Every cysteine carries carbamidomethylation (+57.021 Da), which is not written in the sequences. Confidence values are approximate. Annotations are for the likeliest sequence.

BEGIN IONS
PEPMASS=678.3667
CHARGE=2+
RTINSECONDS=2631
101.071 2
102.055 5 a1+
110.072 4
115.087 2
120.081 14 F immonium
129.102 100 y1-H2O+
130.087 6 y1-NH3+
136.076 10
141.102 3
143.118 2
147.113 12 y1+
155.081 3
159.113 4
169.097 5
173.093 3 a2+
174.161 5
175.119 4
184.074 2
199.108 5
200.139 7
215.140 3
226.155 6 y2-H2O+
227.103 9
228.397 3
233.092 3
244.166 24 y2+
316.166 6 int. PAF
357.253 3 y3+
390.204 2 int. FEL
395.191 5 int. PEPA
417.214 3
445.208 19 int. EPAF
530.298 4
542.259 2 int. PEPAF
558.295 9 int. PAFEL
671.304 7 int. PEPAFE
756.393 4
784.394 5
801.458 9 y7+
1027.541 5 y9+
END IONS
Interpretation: EAKPEPAFELPK
Conf.: 90%
Elemental formula: C63H98N14O19
Error: +4.1 ppm
Share of listed intensity explained: 72%
Bonds covered: 5 of 11
Residues the ladder does not order: E1-K3, P4-E5, P6-E9

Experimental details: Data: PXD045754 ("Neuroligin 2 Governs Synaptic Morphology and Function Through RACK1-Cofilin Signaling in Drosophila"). The sample originates from Drosophila melanogaster. Sample conditions: extract: affinity pull-down. Protein digestion was performed with trypsin. Spectra from Q Exactive, fragmentation method HCD.